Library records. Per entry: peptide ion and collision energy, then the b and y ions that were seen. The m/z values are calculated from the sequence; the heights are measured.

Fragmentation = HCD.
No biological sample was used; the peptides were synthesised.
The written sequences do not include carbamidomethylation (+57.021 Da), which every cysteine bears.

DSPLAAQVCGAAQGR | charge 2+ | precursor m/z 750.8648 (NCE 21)
[175.1190,1][y1]  [232.1404,11][y2]
[300.1190,4][b3]  [360.1990,8][y3]
[413.2031,13][b4]  [431.2361,11][y4]
[484.2402,29][b5]  [502.2732,3][y5]
[544.7669,1][y11++]  [555.2773,21][b6]
[559.2947,16][y6]  [649.8353,100][y13++]
[683.3359,12][b7]  [693.3513,3][y14++]
[719.3253,40][y7]  [782.4043,25][b8]
[818.3937,28][y8]  [942.4349,8][b9]
[946.4523,34][y9]  [999.4564,2][b10]
[1017.4894,43][y10]  [1070.4935,9][b11]
[1088.5266,21][y11]  [1141.5306,6][b12]
[1201.6106,1][y12]  [1269.5892,6][b13]
[1298.6633,1][y13]

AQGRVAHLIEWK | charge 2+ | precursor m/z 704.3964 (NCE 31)
[147.1128,21][y1]  [200.1030,5][b2]
[333.1921,76][y2]  [360.6986,38][b7++]
[413.2256,6][b4]  [417.2407,58][b8++]
[462.2347,25][y3]  [473.7827,29][b9++]
[512.2939,3][b5]  [538.3040,100][b10++]
[575.3188,15][y4]  [583.3311,11][b6]
[604.8486,2][y10++]  [631.3436,17][b11++]
[668.8779,2][y11++]  [688.4028,8][y5]
[720.3900,30][b7]  [825.4617,4][y6]
[833.4741,31][b8]  [896.4988,3][y7]
[946.5581,38][b9]  [995.5673,2][y8]
[1075.6007,62][b10]  [1208.6898,2][y10]
[1261.6801,6][b11]

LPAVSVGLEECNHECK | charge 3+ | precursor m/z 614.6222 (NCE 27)
[147.1128,4][y1]  [211.1441,16][b2]
[282.1812,13][b3]  [307.1435,12][y2]
[381.2496,7][b4]  [436.1860,4][y3]
[468.2816,1][b5]  [488.6842,6][y7++]
[553.2055,6][y8++]  [573.2449,3][y4]
[609.7476,5][y9++]  [624.3715,5][b7]
[638.2582,44][y10++]  [687.2879,6][y5]
[687.7925,25][y11++]  [703.8403,1][b13++]
[731.3085,88][y12++]  [780.8427,69][y13++]
[816.3613,100][y14++]  [847.3185,6][y6]
[864.8876,59][y15++]  [866.4982,1][b9]
[976.3611,11][y7]  [1105.4037,9][y8]
[1275.5093,12][y10]  [1461.6097,3][y12]

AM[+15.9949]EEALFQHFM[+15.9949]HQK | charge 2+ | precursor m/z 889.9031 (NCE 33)
[147.1128,25][y1]  [219.0798,98][b2]
[275.1714,53][y2]  [348.1224,64][b3]
[412.2303,84][y3]  [477.1650,57][b4]
[548.2021,45][b5]  [559.2657,52][y4]
[559.7637,13][y8++]  [616.3057,25][y9++]
[651.8242,28][y10++]  [661.2861,41][b6]
[706.3341,61][y5]  [716.3455,19][y11++]
[780.8668,40][y12++]  [808.3546,31][b7]
[843.3930,76][y6]  [971.4516,42][y7]
[1073.4720,16][b9]  [1118.5200,100][y8]
[1231.6041,43][y9]  [1302.6412,41][y10]
[1560.7263,20][y12]

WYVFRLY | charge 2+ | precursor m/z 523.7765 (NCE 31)
[182.0812,3][y1]  [295.1652,2][y2]
[350.1499,13][b2]  [449.2183,1][b3]
[451.2664,5][y3]  [598.3348,37][y4]
[697.4032,100][y5]  [752.3879,1][b5]
[860.4665,60][y6]  [865.4719,1][b6]

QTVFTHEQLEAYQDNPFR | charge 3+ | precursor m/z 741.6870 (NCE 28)
[175.1190,20][y1]  [230.1135,17][b2]
[322.1874,2][y2]  [329.1819,4][b3]
[388.6879,7][y6++]  [419.2401,44][y3]
[422.2034,3][b7++]  [470.2196,18][y7++]
[486.2327,8][b8++]  [533.2831,48][y4]
[542.7747,4][b9++]  [577.2980,3][b5]
[607.2960,15][b10++]  [642.8146,8][b11++]
[648.3100,90][y5]  [714.3569,3][b6]
[776.3686,100][y6]  [788.3755,15][b13++]
[823.8815,13][y13++]  [843.3995,11][b7]
[874.4053,16][y14++]  [939.4319,90][y7]
[947.9396,18][y15++]  [971.4581,4][b8]
[997.4738,33][y16++]  [1010.4690,74][y8]
[1047.9976,9][y17++]  [1084.5422,4][b9]
[1139.5116,42][y9]  [1252.5957,15][y10]
[1284.6219,10][b11]

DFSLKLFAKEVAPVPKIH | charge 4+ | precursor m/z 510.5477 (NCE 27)
[156.0768,24][y1]  [247.6579,31][y4++]
[263.1026,11][b2]  [269.1608,10][y2]
[345.7185,8][y6++]  [350.1347,5][b3]
[373.2291,1][y10+++]  [381.2371,2][y7++]
[397.2558,2][y3]  [450.5870,3][b12+++]
[482.9379,5][b13+++]  [494.3085,100][y4]
[526.3240,4][y14+++]  [559.3400,2][y10++]
[564.0187,3][y15+++]  [590.3240,2][b10++]
[593.0294,25][y16+++]  [639.8583,4][b11++]
[675.3768,59][b12++]  [690.4297,8][y6]
[704.3978,4][b6]  [723.9032,5][b13++]
[724.9348,3][y13++]  [761.4669,2][y7]
[773.4374,5][b14++]  [851.4662,6][b7]
[922.5033,7][b8]

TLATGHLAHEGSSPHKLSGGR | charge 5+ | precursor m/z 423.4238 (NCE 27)
[175.1190,13][y1]  [215.1390,31][b2]
[289.1619,10][y3]  [309.1901,21][y6++]
[376.1939,38][y4]  [426.2459,17][y8++]
[450.2287,22][y13+++]  [489.2780,55][y5]
[511.6024,21][y15+++]  [541.7887,23][y11++]
[542.2778,34][b16+++]  [557.2888,22][y16+++]
[576.2959,100][y17+++]  [606.3100,37][y12++]
[609.9785,87][y18+++]  [617.3729,25][y6]
[627.9904,16][b19+++]  [633.6575,31][y19+++]
[674.8395,16][y13++]  [710.3580,18][y14++]

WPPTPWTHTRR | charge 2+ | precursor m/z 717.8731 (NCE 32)
[175.1190,69][y1]  [284.1393,19][b2]
[477.2568,9][y7++]  [482.2398,5][b4]
[527.7807,4][y8++]  [576.3071,29][y9++]
[624.8334,100][y10++]  [953.5064,12][y7]
[1151.6068,33][y9]  [1260.6272,11][b10]

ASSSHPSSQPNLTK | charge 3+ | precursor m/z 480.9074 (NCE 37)
[147.1128,22][y1]  [159.0764,32][b2]
[248.1605,39][y2]  [286.6738,9][y5++]
[361.2445,16][y3]  [371.1617,28][b8++]
[470.1994,8][b5]  [475.2875,11][y4]
[483.7174,1][b10++]  [486.2614,11][y9++]
[554.7909,7][y10++]  [567.2521,1][b6]
[572.3402,100][y5]  [598.3069,1][y11++]
[641.8229,5][y12++]  [654.2842,2][b7]
[685.3389,7][y13++]  [700.3988,1][y6]
[741.3162,3][b8]  [787.4308,10][y7]
[869.3748,2][b9]  [874.4629,15][y8]
[971.5156,88][y9]  [1108.5746,1][y10]